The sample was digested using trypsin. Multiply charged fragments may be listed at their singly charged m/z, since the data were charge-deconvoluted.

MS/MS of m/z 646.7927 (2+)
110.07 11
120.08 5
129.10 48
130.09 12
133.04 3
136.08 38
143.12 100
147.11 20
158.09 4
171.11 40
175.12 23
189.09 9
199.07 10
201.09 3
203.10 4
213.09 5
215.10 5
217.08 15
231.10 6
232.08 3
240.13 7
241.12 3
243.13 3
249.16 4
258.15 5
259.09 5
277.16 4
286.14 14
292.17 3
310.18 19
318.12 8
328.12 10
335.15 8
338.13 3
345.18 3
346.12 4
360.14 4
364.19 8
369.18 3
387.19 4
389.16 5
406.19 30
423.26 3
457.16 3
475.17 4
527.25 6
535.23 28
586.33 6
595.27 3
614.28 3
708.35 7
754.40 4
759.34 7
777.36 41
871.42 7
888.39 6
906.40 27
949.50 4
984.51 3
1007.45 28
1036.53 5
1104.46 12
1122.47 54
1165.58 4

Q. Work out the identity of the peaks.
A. y1 at 175.12, y2 at 335.15, y3 at 406.19, y4 at 535.23, y6 at 777.36, y7 at 906.40, y8 at 1007.45, y9 at 1122.47, b2 at 171.11, b3 at 286.14, b4 at 387.19, y1-NH3 at 158.09, y2-NH3 at 318.12, y3-NH3 at 389.16, y6-H2O at 759.34, y7-H2O at 888.39, y9-H2O at 1104.46, b4-H2O at 369.18, a2 at 143.12, a3 at 258.15, int(DT-CO) at 189.09, int(DT-H2O) at 199.07, int(EA) at 201.09, int(TE-CO) at 203.10, int(TE-H2O) at 213.09, int(VD) at 215.10, int(DT) at 217.08, int(TE) at 231.10, int(AC[Carbamidomethyl]) at 232.08, int(EL) at 243.13, int(EE) at 259.09, int(DTE-H2O) at 328.12, int(DTE) at 346.12, int(TEE) at 360.14, int(DTEE) at 475.17, imm C(cam) at 133.04

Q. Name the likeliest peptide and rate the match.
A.
- AVDTEELEAC[Carbamidomethyl]R	0.99

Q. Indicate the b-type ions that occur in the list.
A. b2, b3 and b4.

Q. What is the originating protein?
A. Coiled-coil domain-containing protein 174 (LOC118278235, A0A9R0ERG0, Spodoptera frugiperda), residues 71 to 81; the same sequence is also encoded elsewhere (other genes: 1).

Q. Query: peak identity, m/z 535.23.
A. m/z 535.23: y4, the last 4 residues (EACR), charge 1+.